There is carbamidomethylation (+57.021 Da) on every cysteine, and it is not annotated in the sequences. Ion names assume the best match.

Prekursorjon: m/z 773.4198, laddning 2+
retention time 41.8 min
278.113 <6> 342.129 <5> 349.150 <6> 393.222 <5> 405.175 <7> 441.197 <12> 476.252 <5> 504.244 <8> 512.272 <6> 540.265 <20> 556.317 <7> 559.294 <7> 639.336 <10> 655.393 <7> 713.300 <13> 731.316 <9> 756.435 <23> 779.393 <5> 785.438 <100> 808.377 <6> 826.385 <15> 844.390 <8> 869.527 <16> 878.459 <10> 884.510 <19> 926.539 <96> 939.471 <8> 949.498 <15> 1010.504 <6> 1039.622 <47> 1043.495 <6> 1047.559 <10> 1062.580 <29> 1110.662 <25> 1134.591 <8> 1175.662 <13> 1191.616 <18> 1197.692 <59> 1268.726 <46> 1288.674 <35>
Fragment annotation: 278.113 b2, 349.150 b3, 556.317 y5, 655.393 y6, 756.435 y7, 869.527 y8, 926.539 y9, 1039.622 y10, 1110.662 y11, 1197.692 y12, 1268.726 y13
Likeliest peptide: NYASALGLTVNPLGR, very strong
Chemical formula: C68H112N20O21; Error: -3.9 ppm; Matched intensity: 45%; Bonds covered: 9 of 14; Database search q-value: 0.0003; Protein match: Uncharacterized protein (PPAR00522_LOCUS11476, A0A7S0UXZ8); Protein positions: 396-410
Likely also present: ANGQILAVNEIFEK (2+, m/z 773.42): 779.393 y6, 878.459 y7, 949.498 y8, 1062.580 y9, 1175.662 y10

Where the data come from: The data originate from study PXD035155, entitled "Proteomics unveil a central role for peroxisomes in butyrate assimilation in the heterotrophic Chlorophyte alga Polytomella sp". In terms of species, the sample is from Polytomella sp. SAG 198.80. Sample conditions: strain: SAG 198.80; material: cells; medium: HBP medium with butyrate (1 gC/L); time: exponential growth phase. The peptides come from proteins digested with trypsin. The instrument used was Q Exactive HF.